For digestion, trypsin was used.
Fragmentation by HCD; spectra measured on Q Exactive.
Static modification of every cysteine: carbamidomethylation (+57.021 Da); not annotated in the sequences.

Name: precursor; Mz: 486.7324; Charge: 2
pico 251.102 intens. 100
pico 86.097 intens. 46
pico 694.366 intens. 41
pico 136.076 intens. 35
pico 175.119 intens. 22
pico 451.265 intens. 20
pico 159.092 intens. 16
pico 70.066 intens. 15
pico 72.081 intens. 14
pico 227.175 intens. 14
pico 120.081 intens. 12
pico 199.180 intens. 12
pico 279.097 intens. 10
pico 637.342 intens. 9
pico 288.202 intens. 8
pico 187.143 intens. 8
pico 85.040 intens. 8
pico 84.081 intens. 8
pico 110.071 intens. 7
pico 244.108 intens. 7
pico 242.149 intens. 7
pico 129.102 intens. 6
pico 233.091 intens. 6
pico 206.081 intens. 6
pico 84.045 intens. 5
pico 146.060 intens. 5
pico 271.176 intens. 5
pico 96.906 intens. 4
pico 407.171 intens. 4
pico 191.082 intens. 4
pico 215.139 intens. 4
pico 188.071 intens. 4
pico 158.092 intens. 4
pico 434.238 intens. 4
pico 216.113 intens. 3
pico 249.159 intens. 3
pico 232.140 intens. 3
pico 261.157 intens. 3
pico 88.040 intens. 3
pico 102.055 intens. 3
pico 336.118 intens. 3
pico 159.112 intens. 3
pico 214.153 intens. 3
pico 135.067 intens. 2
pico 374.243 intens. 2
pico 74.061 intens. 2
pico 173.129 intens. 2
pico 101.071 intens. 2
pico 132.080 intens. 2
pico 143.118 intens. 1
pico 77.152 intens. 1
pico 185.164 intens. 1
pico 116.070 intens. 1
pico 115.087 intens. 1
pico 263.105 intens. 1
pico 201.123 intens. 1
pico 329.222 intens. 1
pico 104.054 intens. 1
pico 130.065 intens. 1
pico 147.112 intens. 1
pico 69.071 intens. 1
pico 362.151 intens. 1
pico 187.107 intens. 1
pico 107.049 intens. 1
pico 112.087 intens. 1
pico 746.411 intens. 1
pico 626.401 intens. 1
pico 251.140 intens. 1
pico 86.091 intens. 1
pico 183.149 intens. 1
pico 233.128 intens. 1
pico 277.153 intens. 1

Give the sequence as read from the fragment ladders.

The precursor at m/z 486.7324, charge 2+, has a neutral mass of 971.450 Da.

In the y series, reading runs from the C-terminus and begins at water plus a proton (19.018):
y1 175.119: +156.101 = R
y2 288.202: +113.083 = L/I
y3 451.265: +163.063 = Y
y4 637.342: +186.077 = W
y5 694.366: +57.024 = G
Mass difference, last y ion to MH+: 278.09 = a gap, perhaps D + Y, or F + M, or M + M(+15.99)

The b ladder begins at 1.007 (a proton) and is read from the N-terminus:
b2 279.097: +278.090 = a gap, perhaps D + Y, or F + M, or M + M(+15.99)
b3 336.118: +57.021 = G

From these steps alone: [gap 278.090]GWYLR. I and L are not distinguished.

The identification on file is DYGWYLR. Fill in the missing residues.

278.090: DY, 278.090 by calculation
Whole peptide: calculated 971.450 Da, measured 971.450.

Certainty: almost certain
Assigned peaks: 86.097 is Imm-L/I, 88.040 is a_1, 112.087 is Imm-R-17, 136.076 is Imm-Y, 158.092 is y_1-17, 159.092 is Imm-W, 175.119 is y_1, 216.113 is GW-28 internal, 244.108 is GW internal, 249.159 is YL-28 internal, 251.102 is a_2, 271.176 is y_2-17, 277.153 is YL internal, 279.097 is b_2, 288.202 is y_2, 336.118 is b_3, 407.171 is YGW internal, 434.238 is y_3-17, 451.265 is y_3, 637.342 is y_4, 694.366 is y_5